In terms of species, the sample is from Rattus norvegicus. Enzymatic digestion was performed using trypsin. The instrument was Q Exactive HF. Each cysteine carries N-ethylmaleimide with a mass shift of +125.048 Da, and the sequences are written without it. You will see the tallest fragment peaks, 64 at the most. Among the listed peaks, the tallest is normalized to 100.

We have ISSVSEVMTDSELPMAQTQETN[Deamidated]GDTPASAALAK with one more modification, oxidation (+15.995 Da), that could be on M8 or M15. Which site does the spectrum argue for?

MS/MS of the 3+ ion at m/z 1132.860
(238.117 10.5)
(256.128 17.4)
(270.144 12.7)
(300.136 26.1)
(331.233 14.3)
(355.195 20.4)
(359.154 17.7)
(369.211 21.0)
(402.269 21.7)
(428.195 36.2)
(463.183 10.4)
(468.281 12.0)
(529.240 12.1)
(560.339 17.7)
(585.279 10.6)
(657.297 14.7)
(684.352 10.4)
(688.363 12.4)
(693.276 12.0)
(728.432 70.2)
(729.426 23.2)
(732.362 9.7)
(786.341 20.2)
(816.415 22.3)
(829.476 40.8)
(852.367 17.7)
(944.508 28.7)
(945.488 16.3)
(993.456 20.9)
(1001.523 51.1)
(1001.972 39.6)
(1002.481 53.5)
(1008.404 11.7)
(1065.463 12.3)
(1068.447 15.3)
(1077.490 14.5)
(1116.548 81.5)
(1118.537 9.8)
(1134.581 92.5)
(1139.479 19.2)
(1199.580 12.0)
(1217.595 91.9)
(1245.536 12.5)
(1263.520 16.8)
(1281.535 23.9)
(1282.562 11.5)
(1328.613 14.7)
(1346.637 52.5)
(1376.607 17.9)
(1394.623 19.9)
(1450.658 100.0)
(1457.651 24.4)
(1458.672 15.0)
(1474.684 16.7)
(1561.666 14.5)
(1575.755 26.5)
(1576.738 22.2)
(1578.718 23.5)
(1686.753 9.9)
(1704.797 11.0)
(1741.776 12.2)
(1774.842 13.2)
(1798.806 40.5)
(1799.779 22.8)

ion(s): y20^2 at 1001.972, b12 at 1281.535 and b13 at 1394.623 | fits: M8 | does not fit: M15. The answer is M8, corresponding to ISSVSEVM[Oxidation]TDSELPMAQTQETN[Deamidated]GDTPASAALAK.

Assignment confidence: 0.99
Assignments: y3 331.23; y4 402.27; y6 560.34; y8 728.43; y9 829.48; y10 944.51; y11 1001.52; y12 1116.55; y13 1217.60; y14 1346.64; y15 1474.68; y16 1575.76; y18 1774.84; y20^2 1001.97; b10 1065.46; b12 1281.54; b13 1394.62; y13-H2O 1199.58; y14-H2O 1328.61; y20-NH3^2 993.46; b3-H2O 270.14; b4-H2O 369.21; b6-H2O 585.28; b7-H2O 684.35; b13-H2O 1376.61; int. PAS-H2O 238.12; int. PAS 256.13; int. PMA 300.14; int. TQE 359.15; int. PMAQ 428.20; int. SEVM[Oxidation] 463.18; int. PMAQT 529.24; int. PMAQTQ 657.30; y20^2 isotope 1002.48